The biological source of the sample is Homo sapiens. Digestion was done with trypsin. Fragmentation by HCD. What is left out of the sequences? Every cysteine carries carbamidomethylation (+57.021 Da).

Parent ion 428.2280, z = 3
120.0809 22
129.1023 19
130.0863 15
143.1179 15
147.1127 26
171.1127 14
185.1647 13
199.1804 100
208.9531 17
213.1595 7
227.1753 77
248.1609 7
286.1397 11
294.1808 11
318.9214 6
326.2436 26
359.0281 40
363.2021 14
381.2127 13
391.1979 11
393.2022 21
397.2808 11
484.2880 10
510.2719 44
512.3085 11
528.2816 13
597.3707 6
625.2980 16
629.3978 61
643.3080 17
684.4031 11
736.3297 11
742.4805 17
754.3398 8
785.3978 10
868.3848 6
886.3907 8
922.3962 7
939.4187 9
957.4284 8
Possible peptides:
1. LLVADQDFSFK [high, 99%]
Modifications: none | Matched intensity: 69%
Marked peaks:
imm. F	120.0809
y1-H2O	129.1023
y1-NH3	130.0863
int VA-CO	143.1179
y1	147.1127
int VA	171.1127
int LV-CO	185.1647
a2	199.1804
int LV	213.1595
b2	227.1753
int VAD	286.1397
y2	294.1808
b3	326.2436
y3-H2O	363.2021
y3	381.2127
b4	397.2808
y4-H2O	510.2719
b5	512.3085
y4	528.2816
y5-H2O	625.2980
y5	643.3080
y6-NH3	754.3398
y7-H2O	868.3848
y7	886.3907
y8-H2O	939.4187
y8	957.4284